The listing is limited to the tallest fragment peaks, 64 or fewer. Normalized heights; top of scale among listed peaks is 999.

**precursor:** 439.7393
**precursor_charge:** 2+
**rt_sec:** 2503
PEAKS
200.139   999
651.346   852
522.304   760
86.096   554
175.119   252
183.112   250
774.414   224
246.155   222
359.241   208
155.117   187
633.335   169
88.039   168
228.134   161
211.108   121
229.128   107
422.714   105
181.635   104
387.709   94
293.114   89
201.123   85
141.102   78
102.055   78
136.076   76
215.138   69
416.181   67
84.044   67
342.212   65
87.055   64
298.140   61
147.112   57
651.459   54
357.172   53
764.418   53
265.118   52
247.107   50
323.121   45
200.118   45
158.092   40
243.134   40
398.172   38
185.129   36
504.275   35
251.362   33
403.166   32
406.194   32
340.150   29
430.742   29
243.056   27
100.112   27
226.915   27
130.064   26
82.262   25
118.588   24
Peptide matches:
- NLEYLAR [very high]
Modifications: none; Chemical formula: C39H63N11O12; Theoretical neutral mass: 877.4658 Da; Precursor error: -2.0 ppm; Explained intensity: 69%; Backbone bonds with an ion: 5 of 6; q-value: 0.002; Protein match: Aconitate hydratase 1 (ACO1, Q42560); Position in protein: 185-191; Organism: Arabidopsis thaliana; Neutral mass: 877.464 Da; Peptide ends: one end was not made by the enzyme; Stretches of unproven order: N1-L2
Fragment ions: 84.044 is imm. E-18, 86.096 is imm. L/I, 87.055 is a1, 102.055 is imm. E, 136.076 is imm. Y, 158.092 is y1-17, 175.119 is y1, 185.129 is int LA, 200.139 is a2, 211.108 is b2-17, 215.138 is int LE-28, 228.134 is b2, 229.128 is y2-17, 243.134 is int LE, 246.155 is y2, 265.118 is int EY-28, 293.114 is int EY, 340.150 is b3-17, 342.212 is y3-17, 357.172 is b3, 359.241 is y3, 406.194 is int LEY, 522.304 is y4, 651.346 is y5

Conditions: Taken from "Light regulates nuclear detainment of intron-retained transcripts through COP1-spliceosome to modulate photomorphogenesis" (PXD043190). Organism(s): Arabidopsis thaliana. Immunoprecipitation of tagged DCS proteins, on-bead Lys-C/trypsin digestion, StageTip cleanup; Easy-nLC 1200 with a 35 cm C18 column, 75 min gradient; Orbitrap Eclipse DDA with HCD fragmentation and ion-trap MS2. Conditions of this sample: genotype: DCS1 overexpression (YFP tag); treatment: immunoprecipitation bait DCS1 (YFP tag). Digestion of the proteins employed trypsin. Tandem mass spectra were obtained by HCD.